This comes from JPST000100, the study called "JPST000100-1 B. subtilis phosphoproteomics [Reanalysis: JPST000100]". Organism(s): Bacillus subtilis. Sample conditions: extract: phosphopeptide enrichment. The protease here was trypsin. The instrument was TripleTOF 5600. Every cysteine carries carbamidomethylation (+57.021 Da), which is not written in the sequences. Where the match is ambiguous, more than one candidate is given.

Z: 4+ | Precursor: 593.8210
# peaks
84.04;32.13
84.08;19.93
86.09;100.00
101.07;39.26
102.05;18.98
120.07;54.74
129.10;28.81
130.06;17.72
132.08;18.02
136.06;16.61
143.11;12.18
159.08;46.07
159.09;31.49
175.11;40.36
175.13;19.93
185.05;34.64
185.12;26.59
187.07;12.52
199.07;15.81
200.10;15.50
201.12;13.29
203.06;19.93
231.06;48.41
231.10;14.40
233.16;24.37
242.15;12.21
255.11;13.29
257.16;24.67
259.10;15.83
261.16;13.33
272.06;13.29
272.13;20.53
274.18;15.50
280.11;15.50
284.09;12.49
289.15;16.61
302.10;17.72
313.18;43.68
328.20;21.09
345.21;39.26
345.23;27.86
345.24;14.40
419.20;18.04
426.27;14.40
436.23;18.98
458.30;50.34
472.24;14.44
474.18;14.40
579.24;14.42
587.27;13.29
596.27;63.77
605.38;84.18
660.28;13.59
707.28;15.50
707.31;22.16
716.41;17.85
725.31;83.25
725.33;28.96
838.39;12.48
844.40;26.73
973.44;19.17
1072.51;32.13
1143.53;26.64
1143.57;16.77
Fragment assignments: 274.18 y2, 345.23 y3, 458.30 y4, 605.38 y5, 313.18 b3, 426.27 b4, 257.16 y2-NH3, 328.20 y3-NH3, 716.41 y6-NH3
Peptide matches:
1) LAQLAVESIREEGGDAQFIAVR: high
PTMs: none
Theoretical neutral mass: 2371.2496 Da
Mass error: +2.2 ppm
Explained intensity: 18%
Bond coverage: 6 of 21
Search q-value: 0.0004